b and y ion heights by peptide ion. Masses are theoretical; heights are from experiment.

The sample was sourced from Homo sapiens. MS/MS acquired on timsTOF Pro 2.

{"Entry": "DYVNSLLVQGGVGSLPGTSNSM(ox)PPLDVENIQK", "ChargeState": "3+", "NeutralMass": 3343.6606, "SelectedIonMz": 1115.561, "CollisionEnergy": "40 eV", "m_z": [378.166, 576.817, 650.334, 692.325, 693.850, 730.409, 750.872, 805.409, 904.477, 921.949, 1032.536, 1089.557, 1100.052, 1128.562, 1152.626, 1221.103, 1245.647, 1389.701, 1502.785], "abundance": [60, 100, 90, 52, 94, 86, 20, 21, 43, 89, 65, 55, 17, 84, 50, 60, 27, 64, 18], "ion": ["b3", "y10++", "y11++", "b6", "y12++", "y6", "y13++", "b7", "b8", "y17++", "b9", "b10", "y21++", "y22++", "y10", "y24++", "b12", "b14", "b15"]}

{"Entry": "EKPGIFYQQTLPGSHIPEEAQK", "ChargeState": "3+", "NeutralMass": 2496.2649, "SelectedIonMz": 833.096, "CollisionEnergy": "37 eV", "m_z": [525.303, 548.275, 596.801, 596.803, 604.294, 653.344, 653.346, 701.346, 814.430, 835.435, 842.428, 898.970, 1112.058, 1120.571, 1192.596, 1192.600, 1305.680], "abundance": [32, 74, 100, 63, 9, 89, 53, 84, 31, 34, 35, 25, 61, 76, 50, 29, 12], "ion": ["b5", "y10++", "y11++", "b10++", "y5", "y12++", "b11++", "y6", "y7", "b7", "b15++", "b16++", "b20++", "y20++", "y11", "b10", "y12"]}

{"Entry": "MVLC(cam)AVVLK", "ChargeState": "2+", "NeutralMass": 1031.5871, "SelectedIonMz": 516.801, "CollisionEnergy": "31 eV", "m_z": [458.334, 529.371, 674.336, 689.401, 773.405, 802.486], "abundance": [86, 80, 54, 100, 58, 89], "ion": ["y4", "y5", "b6", "y6", "b7", "y7"]}